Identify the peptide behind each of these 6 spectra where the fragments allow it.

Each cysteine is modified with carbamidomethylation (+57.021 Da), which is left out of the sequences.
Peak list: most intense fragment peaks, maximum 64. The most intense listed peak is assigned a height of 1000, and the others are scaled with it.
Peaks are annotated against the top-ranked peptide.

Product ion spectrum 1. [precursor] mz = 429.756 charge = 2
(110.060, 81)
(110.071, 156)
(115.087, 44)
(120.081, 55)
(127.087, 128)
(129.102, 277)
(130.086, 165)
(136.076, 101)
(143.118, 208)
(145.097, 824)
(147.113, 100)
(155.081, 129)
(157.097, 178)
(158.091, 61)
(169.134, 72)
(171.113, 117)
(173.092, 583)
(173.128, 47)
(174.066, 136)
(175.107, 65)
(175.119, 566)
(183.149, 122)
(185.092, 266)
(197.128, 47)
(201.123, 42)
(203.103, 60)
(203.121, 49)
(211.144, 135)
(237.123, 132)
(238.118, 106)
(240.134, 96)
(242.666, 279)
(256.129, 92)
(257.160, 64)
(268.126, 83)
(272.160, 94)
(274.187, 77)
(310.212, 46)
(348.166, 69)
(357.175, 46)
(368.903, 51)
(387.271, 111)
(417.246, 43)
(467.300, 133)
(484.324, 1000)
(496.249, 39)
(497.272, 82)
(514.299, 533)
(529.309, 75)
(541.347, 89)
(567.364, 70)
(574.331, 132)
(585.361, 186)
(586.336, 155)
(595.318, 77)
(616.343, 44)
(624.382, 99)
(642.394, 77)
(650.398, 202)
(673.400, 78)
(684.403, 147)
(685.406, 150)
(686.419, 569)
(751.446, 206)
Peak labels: 175.12 y1; 274.19 y2; 387.27 y3; 484.32 y4; 242.67 y4^2; 686.42 y6; 173.09 b2; 158.09 y1-NH3; 257.16 y2-NH3; 467.30 y4-NH3; 567.36 y5-H2O; 155.08 b2-H2O; 256.13 b3-H2O; 357.18 b4-H2O; 145.10 a2; 175.11 int. TT-CO; 183.15 int. PL-CO; 185.09 int. TT-H2O; 203.10 int. TT; 211.14 int. PL; 310.21 int. PLV
Proposed sequence: ATTTPLVR [strong, 95%]
Chemical formula: C37H67N11O12; Theoretical neutral mass: 857.4971 Da; Bonds covered: 5 of 7; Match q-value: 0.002; Residues the ladder does not order: A1-T2

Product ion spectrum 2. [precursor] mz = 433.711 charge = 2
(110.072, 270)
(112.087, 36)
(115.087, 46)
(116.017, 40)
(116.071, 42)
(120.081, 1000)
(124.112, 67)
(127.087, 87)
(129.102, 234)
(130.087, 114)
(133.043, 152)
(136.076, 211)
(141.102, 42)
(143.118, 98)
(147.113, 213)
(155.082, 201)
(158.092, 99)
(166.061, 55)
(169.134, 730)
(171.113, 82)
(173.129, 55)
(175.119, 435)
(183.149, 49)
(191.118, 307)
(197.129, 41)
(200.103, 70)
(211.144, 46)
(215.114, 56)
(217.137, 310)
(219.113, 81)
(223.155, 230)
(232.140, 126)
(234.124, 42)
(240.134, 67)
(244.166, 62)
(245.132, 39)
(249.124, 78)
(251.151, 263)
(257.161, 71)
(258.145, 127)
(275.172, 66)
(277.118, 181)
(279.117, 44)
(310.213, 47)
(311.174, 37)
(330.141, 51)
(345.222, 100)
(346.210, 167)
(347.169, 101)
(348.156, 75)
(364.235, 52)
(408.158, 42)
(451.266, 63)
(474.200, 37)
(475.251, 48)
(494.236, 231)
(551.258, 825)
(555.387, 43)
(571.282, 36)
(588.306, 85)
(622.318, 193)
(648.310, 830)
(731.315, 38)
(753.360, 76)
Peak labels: 175.12 y1; 347.17 y3; 494.24 y4; 551.26 y5; 648.31 y6; 219.11 b2; 158.09 y1-NH3; 330.14 y3-NH3; 191.12 a2; 127.09 int. PG-CO; 155.08 int. PG; 474.20 int. PGFGD; 112.09 imm R-NH3; 120.08 imm F
Proposed sequence: FAPGFGDR [moderate, 80%]; alternatively something unlisted [very weak, 20%]

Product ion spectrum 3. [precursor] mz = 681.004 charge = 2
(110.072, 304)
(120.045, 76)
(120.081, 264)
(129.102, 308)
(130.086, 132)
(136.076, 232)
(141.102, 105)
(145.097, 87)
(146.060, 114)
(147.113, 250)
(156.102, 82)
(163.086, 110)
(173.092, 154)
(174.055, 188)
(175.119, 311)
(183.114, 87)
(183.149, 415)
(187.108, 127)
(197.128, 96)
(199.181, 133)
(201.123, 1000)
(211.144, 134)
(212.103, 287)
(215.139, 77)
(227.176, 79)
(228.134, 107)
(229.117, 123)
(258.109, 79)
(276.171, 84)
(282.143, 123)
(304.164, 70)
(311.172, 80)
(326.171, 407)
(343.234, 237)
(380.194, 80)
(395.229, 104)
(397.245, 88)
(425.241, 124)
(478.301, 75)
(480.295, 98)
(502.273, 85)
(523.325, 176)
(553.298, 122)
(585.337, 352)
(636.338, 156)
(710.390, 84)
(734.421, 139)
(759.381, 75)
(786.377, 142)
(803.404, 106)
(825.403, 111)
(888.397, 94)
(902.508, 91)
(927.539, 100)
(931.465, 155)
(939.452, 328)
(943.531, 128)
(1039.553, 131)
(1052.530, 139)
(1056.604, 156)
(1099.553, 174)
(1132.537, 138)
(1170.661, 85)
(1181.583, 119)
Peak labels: nothing assigned
Proposed sequence: unknown

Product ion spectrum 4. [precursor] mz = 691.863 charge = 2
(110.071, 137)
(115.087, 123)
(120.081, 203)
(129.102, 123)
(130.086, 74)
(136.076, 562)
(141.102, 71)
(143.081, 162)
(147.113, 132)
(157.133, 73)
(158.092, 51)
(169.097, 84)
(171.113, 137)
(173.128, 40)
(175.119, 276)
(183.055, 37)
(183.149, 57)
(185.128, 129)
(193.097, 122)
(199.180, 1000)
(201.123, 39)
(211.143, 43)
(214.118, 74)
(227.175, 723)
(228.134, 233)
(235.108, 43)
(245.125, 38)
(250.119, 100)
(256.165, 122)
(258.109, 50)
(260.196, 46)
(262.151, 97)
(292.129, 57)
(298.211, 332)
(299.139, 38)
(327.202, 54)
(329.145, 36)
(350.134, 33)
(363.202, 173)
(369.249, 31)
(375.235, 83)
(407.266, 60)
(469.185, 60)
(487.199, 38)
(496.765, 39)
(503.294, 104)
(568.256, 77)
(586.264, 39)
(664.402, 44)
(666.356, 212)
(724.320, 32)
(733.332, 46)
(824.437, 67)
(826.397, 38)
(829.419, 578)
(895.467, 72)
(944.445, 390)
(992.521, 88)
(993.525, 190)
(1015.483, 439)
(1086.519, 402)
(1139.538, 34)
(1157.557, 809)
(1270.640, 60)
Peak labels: 147.11 y1; 260.20 y2; 407.27 y3; 664.40 y6; 824.44 y7; 895.47 y8; 992.52 y9; 496.77 y9^2; 171.11 b2; 228.13 b3; 129.10 y1-H2O; 130.09 y1-NH3; 120.08 imm F; 136.08 imm Y
Proposed sequence: LGGYPACGTVFLK [very strong, 98%]
Chemical formula: C64H99N15O17S; Theoretical neutral mass: 1381.7064 Da; Bonds covered: 9 of 12; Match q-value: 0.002; Residues the ladder does not order: L1-G2, G8-V10

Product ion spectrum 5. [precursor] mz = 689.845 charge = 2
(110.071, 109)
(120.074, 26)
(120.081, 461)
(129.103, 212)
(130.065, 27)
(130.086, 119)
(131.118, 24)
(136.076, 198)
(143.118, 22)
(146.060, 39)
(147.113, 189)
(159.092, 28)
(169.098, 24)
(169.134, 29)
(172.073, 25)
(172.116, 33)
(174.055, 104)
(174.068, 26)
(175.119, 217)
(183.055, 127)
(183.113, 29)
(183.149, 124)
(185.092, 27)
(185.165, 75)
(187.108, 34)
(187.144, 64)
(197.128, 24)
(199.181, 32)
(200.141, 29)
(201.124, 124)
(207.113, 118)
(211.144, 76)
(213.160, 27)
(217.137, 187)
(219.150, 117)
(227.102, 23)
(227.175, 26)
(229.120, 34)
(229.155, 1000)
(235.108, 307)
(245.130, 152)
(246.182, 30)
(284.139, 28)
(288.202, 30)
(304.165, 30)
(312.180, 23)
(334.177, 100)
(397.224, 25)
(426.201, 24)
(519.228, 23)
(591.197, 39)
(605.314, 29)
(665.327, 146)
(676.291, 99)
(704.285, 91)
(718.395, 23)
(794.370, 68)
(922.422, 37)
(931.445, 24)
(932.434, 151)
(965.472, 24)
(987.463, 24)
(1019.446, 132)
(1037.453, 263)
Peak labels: nothing assigned
Proposed sequence: not identified

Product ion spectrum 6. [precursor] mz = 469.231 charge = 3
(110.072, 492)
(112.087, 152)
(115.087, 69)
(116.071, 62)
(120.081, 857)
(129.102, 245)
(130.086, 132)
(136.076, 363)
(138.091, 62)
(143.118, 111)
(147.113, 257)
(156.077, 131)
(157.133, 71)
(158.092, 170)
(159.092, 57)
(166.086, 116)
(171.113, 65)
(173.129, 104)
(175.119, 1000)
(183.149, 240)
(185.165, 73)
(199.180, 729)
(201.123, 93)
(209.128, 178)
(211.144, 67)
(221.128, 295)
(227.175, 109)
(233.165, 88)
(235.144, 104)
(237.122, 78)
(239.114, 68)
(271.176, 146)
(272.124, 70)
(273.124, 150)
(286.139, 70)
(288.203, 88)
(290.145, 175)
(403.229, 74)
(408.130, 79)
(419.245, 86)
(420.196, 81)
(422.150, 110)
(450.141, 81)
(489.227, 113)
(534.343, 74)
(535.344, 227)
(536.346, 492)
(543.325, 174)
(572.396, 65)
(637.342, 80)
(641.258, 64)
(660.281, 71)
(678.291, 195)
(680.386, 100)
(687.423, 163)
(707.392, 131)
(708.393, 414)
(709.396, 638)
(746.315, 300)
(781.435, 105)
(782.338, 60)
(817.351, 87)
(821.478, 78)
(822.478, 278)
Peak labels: nothing assigned
Proposed sequence: no confident match

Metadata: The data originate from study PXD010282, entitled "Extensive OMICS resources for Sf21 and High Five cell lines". Species in the dataset: Spodoptera frugiperda and Trichoplusia ni. Digestion enzyme: trypsin. The software merged each recognised isotope cluster into one peak at charge 1.